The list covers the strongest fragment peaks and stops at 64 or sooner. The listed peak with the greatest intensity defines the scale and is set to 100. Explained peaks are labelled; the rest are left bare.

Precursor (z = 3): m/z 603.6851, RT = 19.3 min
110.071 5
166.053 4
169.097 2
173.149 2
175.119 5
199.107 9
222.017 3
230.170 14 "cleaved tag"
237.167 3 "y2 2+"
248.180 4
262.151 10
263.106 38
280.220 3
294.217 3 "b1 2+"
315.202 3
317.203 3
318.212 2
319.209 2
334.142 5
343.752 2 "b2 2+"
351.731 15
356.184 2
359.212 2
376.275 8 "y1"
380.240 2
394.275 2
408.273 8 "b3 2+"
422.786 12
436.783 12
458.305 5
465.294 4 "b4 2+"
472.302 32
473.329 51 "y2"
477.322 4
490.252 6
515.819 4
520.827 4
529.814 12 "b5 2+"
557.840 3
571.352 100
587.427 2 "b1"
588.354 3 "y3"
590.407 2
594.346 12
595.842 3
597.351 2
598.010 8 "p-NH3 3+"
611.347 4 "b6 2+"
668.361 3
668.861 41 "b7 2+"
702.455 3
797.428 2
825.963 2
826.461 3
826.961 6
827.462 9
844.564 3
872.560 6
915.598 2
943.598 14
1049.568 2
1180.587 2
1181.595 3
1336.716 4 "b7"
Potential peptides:
1. [TMT6plex]-K[TMT6plex]VENEYDPK[TMT6plex] (confidence 99%)
PTMs: a TMT 6/10/11-plex tag on the N-terminus, a TMT 6/10/11-plex tag on K1 and a TMT 6/10/11-plex tag on K9 | Formula: C73[13C]12H136N15[15N]3O24 | Calculated mass: 1808.0288 Da | Precursor error: +2.6 ppm | Backbone bonds with an ion: 8 of 8 | From protein: 2-amino-3,7-dideoxy-D-threo-hept-6-ulosonate synthase (DQK91_05055, A0A6P1ZNY8) | Precursor neutral mass: 1808.033 Da

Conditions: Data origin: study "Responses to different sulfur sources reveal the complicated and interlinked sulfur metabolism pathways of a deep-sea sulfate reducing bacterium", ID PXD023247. The sample originates from Oceanidesulfovibrio marinus. Sample conditions: run type: fraction series; strain: CS1; material: cells. The peptides result from digestion with trypsin. For these measurements the instrument was Q Exactive Plus and fragmentation was done by HCD.